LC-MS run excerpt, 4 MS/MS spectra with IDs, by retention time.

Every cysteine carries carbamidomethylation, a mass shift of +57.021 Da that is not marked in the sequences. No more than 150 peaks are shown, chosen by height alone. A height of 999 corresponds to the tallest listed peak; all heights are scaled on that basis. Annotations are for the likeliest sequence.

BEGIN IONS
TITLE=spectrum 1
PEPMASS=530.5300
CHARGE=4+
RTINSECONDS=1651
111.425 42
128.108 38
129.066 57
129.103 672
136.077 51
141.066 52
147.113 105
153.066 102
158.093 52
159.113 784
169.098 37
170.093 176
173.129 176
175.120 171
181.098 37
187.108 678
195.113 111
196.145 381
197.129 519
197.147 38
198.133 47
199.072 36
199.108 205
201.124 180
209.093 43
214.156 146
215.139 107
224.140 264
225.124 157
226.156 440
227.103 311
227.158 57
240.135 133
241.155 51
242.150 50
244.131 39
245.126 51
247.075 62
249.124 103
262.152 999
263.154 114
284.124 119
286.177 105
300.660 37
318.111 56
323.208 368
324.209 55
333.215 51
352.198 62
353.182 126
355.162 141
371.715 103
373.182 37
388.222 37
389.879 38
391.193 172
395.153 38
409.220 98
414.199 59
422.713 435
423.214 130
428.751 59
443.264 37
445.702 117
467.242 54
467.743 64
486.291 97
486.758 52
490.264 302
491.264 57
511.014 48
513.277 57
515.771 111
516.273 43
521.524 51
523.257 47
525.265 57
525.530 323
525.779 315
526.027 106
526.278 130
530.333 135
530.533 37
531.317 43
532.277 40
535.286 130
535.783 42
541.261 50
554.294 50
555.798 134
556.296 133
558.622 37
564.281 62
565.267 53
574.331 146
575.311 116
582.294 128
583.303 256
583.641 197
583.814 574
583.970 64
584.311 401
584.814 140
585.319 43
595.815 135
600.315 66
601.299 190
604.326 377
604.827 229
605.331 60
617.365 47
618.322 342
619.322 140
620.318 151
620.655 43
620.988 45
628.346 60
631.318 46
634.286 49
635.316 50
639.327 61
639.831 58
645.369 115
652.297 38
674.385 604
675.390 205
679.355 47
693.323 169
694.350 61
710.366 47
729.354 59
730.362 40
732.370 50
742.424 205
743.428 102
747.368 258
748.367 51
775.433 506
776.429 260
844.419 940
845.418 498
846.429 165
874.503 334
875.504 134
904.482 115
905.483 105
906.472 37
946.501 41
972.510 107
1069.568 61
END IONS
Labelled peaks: 158.093 -> y1-NH3; 175.120 -> y1; 214.156 -> a2; 224.140 -> b2-H2O; 225.124 -> b2-NH3; 242.150 -> b2; 245.126 -> y2-NH3; 262.152 -> y2; 263.154 -> y2 13C; 284.124 -> int(GPE); 300.660 -> y5-H2O^2; 323.208 -> int(PPK); 324.209 -> int(PPK) 13C; 352.198 -> b3-H2O; 353.182 -> b3-NH3; 355.162 -> int(PEQ); 373.182 -> y3-H2O; 391.193 -> y3; 409.220 -> b4-H2O; 414.199 -> y7-NH3^2; 422.713 -> y7^2; 423.214 -> y7^2 13C; 486.758 -> y8^2; 490.264 -> y4; 491.264 -> y4 13C; 535.286 -> y9^2; 535.783 -> y9^2 13C; 583.814 -> y10^2; 584.311 -> y10^2 13C; 584.814 -> y10^2 13C2; 585.319 -> y10^2 13C3; 600.315 -> y5-H2O; 601.299 -> y5-NH3; 618.322 -> y5; 619.322 -> y5 13C; 635.316 -> b6-H2O; 639.327 -> y11-H2O^2; 639.831 -> y11-H2O^2 13C; 729.354 -> y6-H2O; 730.362 -> y6-H2O 13C; 747.368 -> y6; 748.367 -> y6 13C; 844.419 -> y7; 845.418 -> y7 13C; 846.429 -> y7 13C2; 972.510 -> y8; 1069.568 -> y9
Rank 1: QLQGPEK[+43.0058]EPPKPEQVESR
Estimated confidence: 0.90
PTMs: carbamylation on K7
Calculated monoisotopic mass: 2118.0705 Da
Error: +9.6 ppm
Backbone bonds with an ion: 11 of 17
Source protein: Perilipin-3 (PLIN3, O60664)
Protein's organism: Homo sapiens
Observed mass: 2118.091 Da

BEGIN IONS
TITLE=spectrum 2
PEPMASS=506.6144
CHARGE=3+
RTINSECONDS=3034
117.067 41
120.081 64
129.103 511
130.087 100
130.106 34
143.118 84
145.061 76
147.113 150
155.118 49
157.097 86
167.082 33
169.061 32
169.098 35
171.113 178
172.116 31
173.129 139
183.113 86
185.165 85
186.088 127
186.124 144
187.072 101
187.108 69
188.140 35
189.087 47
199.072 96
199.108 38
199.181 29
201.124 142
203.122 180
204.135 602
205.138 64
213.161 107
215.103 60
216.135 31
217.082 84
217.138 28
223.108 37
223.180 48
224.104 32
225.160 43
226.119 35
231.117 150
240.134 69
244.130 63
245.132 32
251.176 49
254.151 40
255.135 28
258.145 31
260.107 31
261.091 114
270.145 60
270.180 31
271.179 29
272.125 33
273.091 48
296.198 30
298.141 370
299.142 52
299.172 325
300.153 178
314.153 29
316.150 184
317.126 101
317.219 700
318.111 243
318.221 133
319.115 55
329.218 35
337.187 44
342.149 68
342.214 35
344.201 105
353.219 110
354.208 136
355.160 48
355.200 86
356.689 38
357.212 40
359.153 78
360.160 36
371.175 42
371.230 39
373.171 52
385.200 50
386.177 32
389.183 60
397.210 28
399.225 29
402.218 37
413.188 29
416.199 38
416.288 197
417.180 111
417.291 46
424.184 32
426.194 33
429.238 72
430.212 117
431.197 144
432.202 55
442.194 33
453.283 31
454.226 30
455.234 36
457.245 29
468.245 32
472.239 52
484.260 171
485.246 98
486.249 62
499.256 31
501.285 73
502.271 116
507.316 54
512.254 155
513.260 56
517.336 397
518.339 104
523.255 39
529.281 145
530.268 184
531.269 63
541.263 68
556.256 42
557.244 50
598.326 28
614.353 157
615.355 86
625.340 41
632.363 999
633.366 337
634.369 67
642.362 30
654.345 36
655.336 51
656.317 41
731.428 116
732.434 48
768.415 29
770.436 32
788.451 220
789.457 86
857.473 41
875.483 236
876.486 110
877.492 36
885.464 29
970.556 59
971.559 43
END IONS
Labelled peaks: 117.067 -> int(SG-CO); 129.103 -> y1-H2O; 130.087 -> y1-NH3; 130.106 -> y1-H2O 13C; 143.118 -> a2; 145.061 -> int(SG); 147.113 -> y1; 157.097 -> int(GV); 171.113 -> b2; 172.116 -> b2 13C; 173.129 -> int(LS-CO); 183.113 -> int(LS-H2O); 185.165 -> int(VL-CO); 186.124 -> y2-H2O; 187.072 -> int(GQ[+0.9840]); 187.108 -> y2-NH3; 189.087 -> int(DT-CO); 199.072 -> int(DT-H2O); 201.124 -> int(LS); 203.122 -> int(MV-CO); 204.135 -> y2; 205.138 -> y2 13C; 213.161 -> int(VL); 215.103 -> int(VD); 217.082 -> int(DT); 226.119 -> int(SGV-H2O); 231.117 -> int(MV); 240.134 -> int(LSG-H2O); 244.130 -> int(SGV); 258.145 -> int(LSG); 261.091 -> int(Q[+0.9840]M); 270.180 -> int(VLG); 272.125 -> int(GVD); 298.141 -> int(VDT-H2O); 299.142 -> int(VDT-H2O) 13C; 300.153 -> b3; 316.150 -> int(VDT); 317.219 -> y3; 318.111 -> int(GQ[+0.9840]M); 318.221 -> y3 13C; 319.115 -> int(GQ[+0.9840]M) 13C; 344.201 -> int(MVL); 357.212 -> y7-H2O^2; 360.160 -> int(Q[+0.9840]MV); 371.230 -> int(TVLG); 373.171 -> int(GVDT); 413.188 -> b4-H2O; 416.288 -> y4; 417.180 -> int(GQ[+0.9840]MV); 417.291 -> y4 13C; 429.238 -> y9-H2O^2; 431.197 -> b4; 432.202 -> b4 13C; 502.271 -> a5; 512.254 -> b5-H2O; 513.260 -> b5-H2O 13C; 517.336 -> y5; 518.339 -> y5 13C; 530.268 -> b5; 531.269 -> b5 13C; 614.353 -> y6-H2O; 615.355 -> y6-H2O 13C; 625.340 -> b6-H2O; 632.363 -> y6; 633.366 -> y6 13C; 634.369 -> y6 13C2; 731.428 -> y7; 732.434 -> y7 13C; 770.436 -> y8-H2O; 788.451 -> y8; 789.457 -> y8 13C; 857.473 -> y9-H2O; 875.483 -> y9; 876.486 -> y9 13C; 877.492 -> y9 13C2; 970.556 -> y10-H2O; 971.559 -> y10-H2O 13C
Rank 1: LGQ[+0.9840]MVLSGVDTVLGK
Estimated confidence: 0.98
PTMs: deamidation on Q3
Calculated monoisotopic mass: 1516.8171 Da
Error: +2.8 ppm
Backbone bonds with an ion: 13 of 14
Source protein: Perilipin-3 (PLIN3, O60664)
Protein's organism: Homo sapiens
Observed mass: 1516.821 Da

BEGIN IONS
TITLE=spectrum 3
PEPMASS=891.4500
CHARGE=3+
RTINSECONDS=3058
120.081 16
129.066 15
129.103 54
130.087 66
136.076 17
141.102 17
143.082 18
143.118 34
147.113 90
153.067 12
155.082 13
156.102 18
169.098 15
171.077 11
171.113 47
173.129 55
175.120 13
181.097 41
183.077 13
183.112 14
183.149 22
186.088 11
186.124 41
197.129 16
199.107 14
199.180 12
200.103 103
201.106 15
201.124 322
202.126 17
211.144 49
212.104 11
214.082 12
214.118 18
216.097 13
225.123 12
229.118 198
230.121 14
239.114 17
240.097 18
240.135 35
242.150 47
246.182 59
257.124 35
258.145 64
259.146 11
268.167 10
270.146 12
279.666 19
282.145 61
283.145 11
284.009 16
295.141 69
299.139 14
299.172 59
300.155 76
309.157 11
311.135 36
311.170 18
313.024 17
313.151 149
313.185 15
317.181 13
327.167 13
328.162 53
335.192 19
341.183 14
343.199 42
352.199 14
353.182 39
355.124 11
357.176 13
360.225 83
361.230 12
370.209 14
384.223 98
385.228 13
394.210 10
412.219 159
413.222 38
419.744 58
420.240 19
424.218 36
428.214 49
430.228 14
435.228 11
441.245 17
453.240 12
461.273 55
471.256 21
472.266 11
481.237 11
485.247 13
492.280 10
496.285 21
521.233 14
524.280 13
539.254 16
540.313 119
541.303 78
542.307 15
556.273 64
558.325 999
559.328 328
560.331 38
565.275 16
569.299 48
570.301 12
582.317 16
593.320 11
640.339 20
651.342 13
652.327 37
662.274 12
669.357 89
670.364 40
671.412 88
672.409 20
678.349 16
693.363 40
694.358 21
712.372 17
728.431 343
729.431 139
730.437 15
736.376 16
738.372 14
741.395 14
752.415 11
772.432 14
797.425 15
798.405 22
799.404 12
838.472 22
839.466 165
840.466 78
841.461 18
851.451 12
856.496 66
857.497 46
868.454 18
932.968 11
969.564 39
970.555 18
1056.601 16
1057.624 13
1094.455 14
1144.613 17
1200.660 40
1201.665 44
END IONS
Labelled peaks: 129.103 -> y1-H2O; 130.087 -> y1-NH3; 143.118 -> int(LG-CO); 147.113 -> y1; 171.113 -> int(LG); 173.129 -> int(SL-CO); 181.097 -> int(PT-H2O); 183.112 -> int(SL-H2O); 183.149 -> int(LP-CO); 186.088 -> int(QG); 186.124 -> int(NV-CO); 199.107 -> int(PT); 200.103 -> int(AQ); 201.106 -> int(AQ) 13C; 201.124 -> int(SL); 202.126 -> int(SL) 13C; 211.144 -> int(LP); 214.118 -> int(NV); 216.097 -> int(TN); 240.135 -> int(SLG-H2O); 242.150 -> int(QL); 246.182 -> y2; 257.124 -> int(QQ); 258.145 -> int(SLG); 259.146 -> int(SLG) 13C; 268.167 -> int(GLP); 279.666 -> y5^2; 295.141 -> int(PTN-H2O); 299.172 -> int(IQG); 313.151 -> int(PTN); 313.185 -> int(IAQ); 328.162 -> int(AQQ); 343.199 -> y3-NH3; 360.225 -> y3; 361.230 -> y3 13C; 370.209 -> int(QQL); 412.219 -> int(PTNV); 413.222 -> int(PTNV) 13C; 419.744 -> y8-H2O^2; 420.240 -> y8-NH3^2; 441.245 -> int(IAQQ); 461.273 -> y4; 540.313 -> y5-H2O; 541.303 -> y5-NH3; 542.307 -> y5-NH3 13C; 558.325 -> y5; 559.328 -> y5 13C; 560.331 -> y5 13C2; 671.412 -> y6; 672.409 -> y6 13C; 693.363 -> b6-H2O; 728.431 -> y7; 729.431 -> y7 13C; 730.437 -> y7 13C2; 838.472 -> y8-H2O; 839.466 -> y8-NH3; 840.466 -> y8-NH3 13C; 856.496 -> y8; 857.497 -> y8 13C; 1056.601 -> y10; 1200.660 -> y12; 1201.665 -> y12 13C
Rank 1: [+42.0106]-DIAQQLQATCTSLGSSIQGLPTNVK
Estimated confidence: 0.90
PTMs: acetylation on the N-terminus
Calculated monoisotopic mass: 2671.3487 Da
Error: -7.7 ppm
Backbone bonds with an ion: 10 of 24
Source protein: Perilipin-3 (PLIN3, O60664)
Protein's organism: Homo sapiens
Observed mass: 2671.328 Da

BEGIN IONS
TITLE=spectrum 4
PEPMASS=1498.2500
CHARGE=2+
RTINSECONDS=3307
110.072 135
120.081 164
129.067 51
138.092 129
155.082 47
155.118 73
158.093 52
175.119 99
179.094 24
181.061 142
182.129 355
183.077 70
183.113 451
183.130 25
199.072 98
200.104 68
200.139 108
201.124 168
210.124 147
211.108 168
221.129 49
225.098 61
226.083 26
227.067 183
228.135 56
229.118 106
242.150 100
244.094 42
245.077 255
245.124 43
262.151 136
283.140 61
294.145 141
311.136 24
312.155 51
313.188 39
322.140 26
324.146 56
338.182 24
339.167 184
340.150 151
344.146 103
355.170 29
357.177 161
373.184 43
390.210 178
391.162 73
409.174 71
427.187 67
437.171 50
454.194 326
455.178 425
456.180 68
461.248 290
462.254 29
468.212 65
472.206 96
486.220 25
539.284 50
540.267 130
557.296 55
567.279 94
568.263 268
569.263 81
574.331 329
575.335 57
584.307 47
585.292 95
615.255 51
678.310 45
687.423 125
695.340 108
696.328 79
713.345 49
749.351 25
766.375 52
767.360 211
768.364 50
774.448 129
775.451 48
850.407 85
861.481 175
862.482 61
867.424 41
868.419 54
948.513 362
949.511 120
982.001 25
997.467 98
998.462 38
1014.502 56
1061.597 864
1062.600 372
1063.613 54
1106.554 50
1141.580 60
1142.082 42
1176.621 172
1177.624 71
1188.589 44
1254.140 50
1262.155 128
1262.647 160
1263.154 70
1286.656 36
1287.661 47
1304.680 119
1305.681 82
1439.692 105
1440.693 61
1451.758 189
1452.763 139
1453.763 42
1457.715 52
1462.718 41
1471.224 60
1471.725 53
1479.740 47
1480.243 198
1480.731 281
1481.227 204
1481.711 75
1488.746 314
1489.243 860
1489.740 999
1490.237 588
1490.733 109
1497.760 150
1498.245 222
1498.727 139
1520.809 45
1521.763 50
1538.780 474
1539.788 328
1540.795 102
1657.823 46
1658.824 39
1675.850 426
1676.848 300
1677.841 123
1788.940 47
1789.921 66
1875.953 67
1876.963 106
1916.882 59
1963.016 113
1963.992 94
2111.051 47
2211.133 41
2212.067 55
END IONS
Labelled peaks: 110.072 -> imm. H; 120.081 -> imm. F; 158.093 -> y1-NH3; 175.119 -> y1; 183.113 -> int(SI-H2O); 200.104 -> int(QA); 200.139 -> a2; 201.124 -> int(SI); 210.124 -> b2-H2O; 211.108 -> b2-NH3; 225.098 -> int(HS); 227.067 -> int(ED-H2O); 228.135 -> b2; 229.118 -> int(VE); 242.150 -> int(LQ); 244.094 -> int(QD); 245.077 -> int(ED); 245.124 -> y2-NH3; 262.151 -> y2; 313.188 -> int(LQA); 322.140 -> int(FSS); 338.182 -> int(SIH); 339.167 -> b3-H2O; 340.150 -> b3-NH3; 344.146 -> int(VED); 357.177 -> b3; 373.184 -> y3-NH3; 390.210 -> y3; 391.162 -> int(FQD); 454.194 -> b4-H2O; 455.178 -> b4-NH3; 456.180 -> b4-NH3 13C; 461.248 -> y4; 462.254 -> y4 13C; 472.206 -> b4; 486.220 -> int(EDLQ); 557.296 -> a5; 567.279 -> b5-H2O; 568.263 -> b5-NH3; 569.263 -> b5-NH3 13C; 574.331 -> y5; 575.335 -> y5 13C; 585.292 -> b5; 687.423 -> y6; 695.340 -> b6-H2O; 696.328 -> b6-NH3; 713.345 -> b6; 766.375 -> b7-H2O; 767.360 -> b7-NH3; 768.364 -> b7-NH3 13C; 774.448 -> y7; 775.451 -> y7 13C; 861.481 -> y8; 862.482 -> y8 13C; 867.424 -> b8-H2O; 868.419 -> b8-NH3; 948.513 -> y9; 949.511 -> y9 13C; 982.001 -> y18^2; 1014.502 -> b9-H2O; 1061.597 -> y10; 1062.600 -> y10 13C; 1063.613 -> y10 13C2; 1141.580 -> y21^2; 1142.082 -> y21^2 13C; 1176.621 -> y11; 1177.624 -> y11 13C; 1262.155 -> y23^2; 1262.647 -> y23^2 13C; 1263.154 -> y23^2 13C2; 1286.656 -> y12-H2O; 1287.661 -> y12-NH3; 1304.680 -> y12; 1305.681 -> y12 13C; 1439.692 -> b13-NH3; 1440.693 -> b13-NH3 13C; 1451.758 -> y13; 1452.763 -> y13 13C; 1453.763 -> y13 13C2; 1488.746 -> p-H2O^2; 1489.243 -> p-NH3^2; 1489.740 -> p-NH3^2 13C; 1490.237 -> p-NH3^2 13C2; 1490.733 -> p-NH3^2 13C3; 1521.763 -> y14-NH3; 1538.780 -> y14; 1539.788 -> y14 13C; 1540.795 -> y14 13C2; 1657.823 -> y15-H2O; 1658.824 -> y15-H2O 13C; 1675.850 -> y15; 1676.848 -> y15 13C; 1677.841 -> y15 13C2; 1788.940 -> y16; 1875.953 -> y17; 1876.963 -> y17 13C; 1916.882 -> b17-NH3; 1963.016 -> y18; 2211.133 -> y20
Rank 1: QVEDLQATFSSIHSFQDLSSSILAQSR selected as M+1
Estimated confidence: 0.90
PTMs: none
Calculated monoisotopic mass: 2993.4730 Da
Backbone bonds with an ion: 24 of 26
Source protein: Perilipin-3 (PLIN3, O60664)
Protein's organism: Homo sapiens
Observed mass: 2994.485 Da (M+1 peak)

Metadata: This sample is of Homo sapiens origin. Digestion protease: trypsin. The data were collected using HCD fragmentation.